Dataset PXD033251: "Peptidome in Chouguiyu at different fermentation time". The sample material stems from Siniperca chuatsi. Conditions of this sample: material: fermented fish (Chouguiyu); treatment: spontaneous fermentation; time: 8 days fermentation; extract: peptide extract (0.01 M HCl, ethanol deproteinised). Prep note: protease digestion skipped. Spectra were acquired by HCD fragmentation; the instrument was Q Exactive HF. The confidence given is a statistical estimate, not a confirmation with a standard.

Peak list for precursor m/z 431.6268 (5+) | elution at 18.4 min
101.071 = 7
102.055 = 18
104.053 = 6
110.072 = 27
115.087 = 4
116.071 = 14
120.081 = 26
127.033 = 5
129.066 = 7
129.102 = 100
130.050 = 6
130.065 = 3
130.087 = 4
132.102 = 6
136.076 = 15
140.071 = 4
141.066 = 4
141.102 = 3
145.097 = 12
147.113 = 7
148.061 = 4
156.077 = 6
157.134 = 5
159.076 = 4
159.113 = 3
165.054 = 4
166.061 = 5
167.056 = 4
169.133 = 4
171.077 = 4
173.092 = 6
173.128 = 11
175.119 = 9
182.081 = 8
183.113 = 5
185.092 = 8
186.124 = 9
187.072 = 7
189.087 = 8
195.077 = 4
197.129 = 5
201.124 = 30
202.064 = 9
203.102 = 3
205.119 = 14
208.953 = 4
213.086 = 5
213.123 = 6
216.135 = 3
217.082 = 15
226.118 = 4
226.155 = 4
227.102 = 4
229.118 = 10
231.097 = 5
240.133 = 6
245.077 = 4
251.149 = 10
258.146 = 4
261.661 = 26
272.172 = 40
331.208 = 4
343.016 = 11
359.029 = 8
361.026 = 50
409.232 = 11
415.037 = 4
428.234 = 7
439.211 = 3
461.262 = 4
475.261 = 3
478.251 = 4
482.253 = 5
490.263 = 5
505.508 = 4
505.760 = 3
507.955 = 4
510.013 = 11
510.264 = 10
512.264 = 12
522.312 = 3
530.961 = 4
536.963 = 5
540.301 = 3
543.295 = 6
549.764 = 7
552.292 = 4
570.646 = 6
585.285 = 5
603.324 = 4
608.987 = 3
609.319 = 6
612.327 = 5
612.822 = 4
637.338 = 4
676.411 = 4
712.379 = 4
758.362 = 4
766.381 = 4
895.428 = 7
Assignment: VETDTGKTVTVKEEDIHPR - confident, 99%
PTMs: none
Chemical formula: C91H152N26O34
Theoretical neutral mass: 2153.0964 Da
Precursor error: +0.6 ppm
Matched intensity: 30%
Backbone bonds with an ion: 14 of 18
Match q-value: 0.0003
Neutral mass: 2153.098 Da
Order not shown by the fragments: V1-E2, G6-K7, T8-V9, T10-V11
Fragment matches: 102.055 [immonium E], 110.072 [immonium H], 175.119 [y1], 201.124 [a2], 205.119 [y3(2+)], 213.123 [y5(3+)], 229.118 [b2], 261.661 [y4(2+)], 272.172 [y2], 409.232 [y3], 439.211 [y7-H2O(2+)], 475.261 [y12(3+)], 512.264 [y8(2+)], 522.312 [y4], 536.963 [y14(3+)], 570.646 [y15(3+)], 603.324 [y10-H2O(2+)], 608.987 [y16(3+)], 609.319 [y16(3+) M+1], 612.327 [y10(2+)], 637.338 [y5], 712.379 [y12(2+)], 766.381 [y6], 895.428 [y7]